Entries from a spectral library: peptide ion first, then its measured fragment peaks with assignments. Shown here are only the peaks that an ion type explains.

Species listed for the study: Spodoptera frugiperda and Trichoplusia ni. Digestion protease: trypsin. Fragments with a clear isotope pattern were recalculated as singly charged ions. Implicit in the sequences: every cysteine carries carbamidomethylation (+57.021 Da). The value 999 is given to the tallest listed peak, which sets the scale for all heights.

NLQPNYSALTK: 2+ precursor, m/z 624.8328
1004.50 (144) [y9-NH3] 1003.51 (27) [y9-H2O] 893.48 (999) [y8] 875.46 (22) [y8-H2O]
796.42 (84) [y7] 682.37 (24) [y6] 646.32 (66) [internal PNYSAL] 533.23 (25) [internal PNYSA]
519.32 (29) [y5] 502.27 (24) [y9-H2O(2+)] 432.29 (24) [y4] 375.17 (32) [internal PNY]
361.24 (30) [y3] 356.19 (164) [b3] 339.17 (23) [b3-NH3] 322.14 (34) [internal YSA]
248.16 (39) [y2] 242.15 (20) [internal LQ] 228.13 (161) [b2] 215.14 (15) [internal LT]
212.10 (28) [internal PN] 200.14 (325) [a2] 147.11 (29) [y1] 136.08 (62) [imm. Y]
130.09 (16) [y1-NH3] 129.10 (25) [y1-H2O]
Probability: 99%

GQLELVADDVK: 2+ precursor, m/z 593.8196
1001.55 (999) [y9] 888.47 (735) [y8] 871.44 (23) [y8-NH3] 870.46 (111) [y8-H2O]
759.43 (825) [y7] 646.34 (682) [y6] 547.27 (568) [y5] 476.23 (158) [y4]
428.21 (76) [b4] 413.24 (22) [internal ELVA] 411.19 (68) [b4-NH3] 401.17 (137) [internal VADD]
361.21 (115) [y3] 356.22 (119) [internal LEL] 342.20 (29) [internal ELV] 302.10 (118) [internal ADD]
299.17 (241) [b3] 246.18 (226) [y2] 243.13 (266) [internal LE] 225.12 (28) [internal LE-H2O]
215.14 (122) [internal LE-CO] 213.16 (30) [internal LV] 186.09 (990) [b2] 185.16 (20) [internal LV-CO]
169.06 (358) [b2-NH3] 158.09 (27) [a2] 147.11 (108) [y1] 130.09 (26) [y1-NH3]
129.10 (33) [y1-H2O]
Probability: 99%